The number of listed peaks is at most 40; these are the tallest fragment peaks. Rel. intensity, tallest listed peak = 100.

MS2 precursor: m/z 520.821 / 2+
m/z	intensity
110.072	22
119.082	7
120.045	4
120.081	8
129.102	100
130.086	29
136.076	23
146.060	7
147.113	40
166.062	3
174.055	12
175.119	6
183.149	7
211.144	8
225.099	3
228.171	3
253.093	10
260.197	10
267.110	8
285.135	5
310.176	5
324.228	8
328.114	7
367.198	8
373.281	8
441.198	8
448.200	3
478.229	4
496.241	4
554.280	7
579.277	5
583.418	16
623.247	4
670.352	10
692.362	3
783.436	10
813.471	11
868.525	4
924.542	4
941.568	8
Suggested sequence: VKDDPILLK
Estimated probability: 0.50
Alternative assignments: VKDDPLLLK (0.50)
The sequence fits with Ile and with Leu.
Annotated peaks (top candidate): 129.102 is y1-H2O; 130.086 is y1-NH3; 147.113 is y1; 211.144 is b2-NH3; 228.171 is b2; 260.197 is y2; 324.228 is int PIL; 328.114 is int DDP; 373.281 is y3; 441.198 is b4-NH3; 583.418 is y5; 813.471 is y7; 924.542 is y8-NH3; 941.568 is y8

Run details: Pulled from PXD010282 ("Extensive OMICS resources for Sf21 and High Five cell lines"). Organisms in this study: Spodoptera frugiperda and Trichoplusia ni. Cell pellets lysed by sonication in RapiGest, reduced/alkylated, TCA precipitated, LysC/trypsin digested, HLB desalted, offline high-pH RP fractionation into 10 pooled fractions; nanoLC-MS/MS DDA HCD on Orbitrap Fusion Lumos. Sample conditions: strain: Sf21; material: cells; extract: tryptic peptides, high pH reversed-phase prefractionated; method: MaxQuant Andromeda peak list, HCD FTMS. The peptides result from digestion with trypsin. These are deconvoluted peaks, so an ion of higher charge, the precursor included, can appear at its 1+ m/z.